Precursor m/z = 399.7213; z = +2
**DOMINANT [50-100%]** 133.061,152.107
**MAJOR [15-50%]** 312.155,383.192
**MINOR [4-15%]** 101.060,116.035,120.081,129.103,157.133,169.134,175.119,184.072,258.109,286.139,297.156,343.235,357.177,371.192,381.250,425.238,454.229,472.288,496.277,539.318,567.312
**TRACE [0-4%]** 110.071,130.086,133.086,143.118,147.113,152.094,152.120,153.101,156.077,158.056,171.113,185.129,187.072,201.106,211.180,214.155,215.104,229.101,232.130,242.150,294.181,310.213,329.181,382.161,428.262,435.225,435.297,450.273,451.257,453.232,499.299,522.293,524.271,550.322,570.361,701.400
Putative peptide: ALK[Crotonyl]DAVN
Confidence in the match: high
Other contenders: none found
PTMs: crotonylation on K3 | Precursor error: -0.3 ppm | Share of listed intensity explained: 43% | Bond coverage: 5 of 6 | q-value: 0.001 | From protein: DNA-binding protein HU-beta (hupB, P0ACF6) | Species: Escherichia coli | Precursor neutral mass: 797.428 Da | Order taken from the database: A1-L2
Fragment annotation:
* 116.035 = y1-17
* 133.061 = y1
* 157.133 = a2
* 185.129 = b2
* 215.104 = y2-17
* 232.130 = y2
* 286.139 = y3-17
* 381.250 = b3
* 383.192 = K[Crotonyl]DA internal
* 425.238 = LK[Crotonyl]D internal
* 496.277 = b4
* 539.318 = a5
* 567.312 = b5

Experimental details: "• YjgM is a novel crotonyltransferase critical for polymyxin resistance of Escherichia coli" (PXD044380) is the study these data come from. The sample originates from Escherichia coli. Experimental condition: material: whole-cell protein; genotype: wild type; extract: crotonyl-lysine peptide enrichment. The peptides come from proteins digested with trypsin. Instrument: Q Exactive; fragmentation: HCD.